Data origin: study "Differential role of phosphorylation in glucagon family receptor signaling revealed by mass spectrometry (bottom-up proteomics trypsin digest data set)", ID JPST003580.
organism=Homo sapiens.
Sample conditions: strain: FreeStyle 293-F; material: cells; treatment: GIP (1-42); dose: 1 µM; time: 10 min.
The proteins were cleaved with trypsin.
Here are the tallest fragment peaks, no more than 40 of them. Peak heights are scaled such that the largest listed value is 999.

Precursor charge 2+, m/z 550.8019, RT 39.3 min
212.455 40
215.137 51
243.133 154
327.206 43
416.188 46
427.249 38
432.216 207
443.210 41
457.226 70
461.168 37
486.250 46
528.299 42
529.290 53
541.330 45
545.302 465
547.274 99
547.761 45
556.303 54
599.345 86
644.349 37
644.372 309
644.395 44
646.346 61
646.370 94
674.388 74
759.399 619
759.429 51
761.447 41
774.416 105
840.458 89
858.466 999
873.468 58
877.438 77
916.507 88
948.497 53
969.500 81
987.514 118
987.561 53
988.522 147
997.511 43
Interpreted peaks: y3 = 432.22 | y4 = 545.30 | y5 = 644.37 | y6 = 759.40 | y7 = 858.47 | y8 = 987.51 | b2 = 243.13 | b4 = 457.23 | b5 = 556.30 | y7-18 = 840.46 | y8-18 = 969.50 | a2 = 215.14 | a5 = 528.30 | EVDV internal = 443.21
Rank 1: LEVDVIQER
P(correct): 0.99
PTMs: none
Molecular formula: C47H81N13O17
Calculated monoisotopic mass: 1099.5873 Da
Bonds covered: 6 of 8
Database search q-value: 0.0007
Organism: Homo sapiens
Neutral mass: 1099.589 Da
Residues the ladder does not order: Q7-R9